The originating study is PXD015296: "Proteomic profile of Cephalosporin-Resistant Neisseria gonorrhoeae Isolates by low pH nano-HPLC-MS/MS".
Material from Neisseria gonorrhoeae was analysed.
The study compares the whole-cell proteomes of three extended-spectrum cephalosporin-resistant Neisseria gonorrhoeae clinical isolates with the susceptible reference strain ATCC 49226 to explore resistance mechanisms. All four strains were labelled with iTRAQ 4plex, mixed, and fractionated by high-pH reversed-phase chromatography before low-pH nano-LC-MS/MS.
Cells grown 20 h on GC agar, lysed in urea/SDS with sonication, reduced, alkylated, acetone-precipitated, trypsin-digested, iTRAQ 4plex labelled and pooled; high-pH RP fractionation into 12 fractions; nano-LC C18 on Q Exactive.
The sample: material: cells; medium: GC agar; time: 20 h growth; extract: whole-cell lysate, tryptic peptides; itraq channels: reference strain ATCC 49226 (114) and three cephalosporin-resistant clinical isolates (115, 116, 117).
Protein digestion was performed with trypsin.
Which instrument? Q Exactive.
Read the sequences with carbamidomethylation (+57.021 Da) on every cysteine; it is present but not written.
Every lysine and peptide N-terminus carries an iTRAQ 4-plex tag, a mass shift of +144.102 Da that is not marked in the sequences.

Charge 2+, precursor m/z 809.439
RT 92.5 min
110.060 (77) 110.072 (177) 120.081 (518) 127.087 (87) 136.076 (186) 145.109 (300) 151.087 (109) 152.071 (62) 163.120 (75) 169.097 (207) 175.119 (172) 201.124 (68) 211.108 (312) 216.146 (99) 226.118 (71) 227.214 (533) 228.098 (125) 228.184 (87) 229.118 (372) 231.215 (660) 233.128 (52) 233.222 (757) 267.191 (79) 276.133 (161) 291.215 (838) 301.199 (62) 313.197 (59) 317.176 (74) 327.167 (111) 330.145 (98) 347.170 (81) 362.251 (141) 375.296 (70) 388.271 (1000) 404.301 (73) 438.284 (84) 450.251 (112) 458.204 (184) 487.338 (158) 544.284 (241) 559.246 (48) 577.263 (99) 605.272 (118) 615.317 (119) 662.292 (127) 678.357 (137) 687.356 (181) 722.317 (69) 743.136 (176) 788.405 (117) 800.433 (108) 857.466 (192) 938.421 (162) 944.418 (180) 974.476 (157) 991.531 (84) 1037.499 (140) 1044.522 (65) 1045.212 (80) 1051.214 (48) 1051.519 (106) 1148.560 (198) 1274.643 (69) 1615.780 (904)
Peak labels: 291.22 y1 +K | 438.28 y2 +F | 216.15 b1 +A | 450.25 b3 +YA | 678.36 b5 +LD | 800.43 parent-H2O^2 | 120.08 immonium F | 136.08 immonium Y | 145.11 intact tag
First choice: AYALDIM[+15.9949]ELFK
P(correct): 0.90
Modifications: oxidation on M7 | Theoretical neutral mass: 1616.8728 Da | Explained intensity: 19% | Backbone bonds with an ion: 5 of 10 | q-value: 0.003 | Precursor neutral mass: 1616.863 Da